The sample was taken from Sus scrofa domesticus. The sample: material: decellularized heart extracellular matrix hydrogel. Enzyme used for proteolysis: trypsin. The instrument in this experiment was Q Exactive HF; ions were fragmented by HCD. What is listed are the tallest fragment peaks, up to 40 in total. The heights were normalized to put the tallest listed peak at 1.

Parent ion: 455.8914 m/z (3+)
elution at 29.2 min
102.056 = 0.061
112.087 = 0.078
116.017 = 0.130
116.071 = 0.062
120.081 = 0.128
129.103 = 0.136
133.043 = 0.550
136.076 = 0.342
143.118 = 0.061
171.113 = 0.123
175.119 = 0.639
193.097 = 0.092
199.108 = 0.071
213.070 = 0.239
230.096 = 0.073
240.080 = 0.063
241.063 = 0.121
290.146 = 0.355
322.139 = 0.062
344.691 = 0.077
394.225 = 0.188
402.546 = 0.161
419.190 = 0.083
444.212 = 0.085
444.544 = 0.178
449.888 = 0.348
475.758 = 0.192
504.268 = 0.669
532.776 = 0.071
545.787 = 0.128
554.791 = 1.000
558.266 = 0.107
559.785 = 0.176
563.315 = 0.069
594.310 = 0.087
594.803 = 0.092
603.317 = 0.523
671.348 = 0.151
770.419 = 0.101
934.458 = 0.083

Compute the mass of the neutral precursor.
Multiplying (m/z − 1.00728) by 3 gives a neutral mass of 1364.652 Da.

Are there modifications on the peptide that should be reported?
Yes, the peptide is modified: carbamidomethylation on C1.

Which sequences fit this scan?
C[+57.0215]PTGYVLREDR (confidence 99%)

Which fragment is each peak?
102.06 is imm E, 112.09 is imm R-NH3, 133.04 is a1+, 136.08 is imm Y, 171.11 is internal PT-CO, 175.12 is y1+, 199.11 is internal PT, 230.10 is a2+, 240.08 is b2-H2O+, 290.15 is y2+, 322.14 is internal TGY, 344.69 is y5++, 394.23 is y6++, 402.55 is y10+++, 419.19 is y3+, 449.89 is precursor-H2O+++, 475.76 is y7++, 504.27 is y8++, 545.79 is y9-H2O++, 554.79 is y9++, 558.27 is y4-NH3+, 594.31 is y10-H2O++, 594.80 is y10-NH3++, 603.32 is y10++, 671.35 is y5-NH3+, 770.42 is y6-NH3+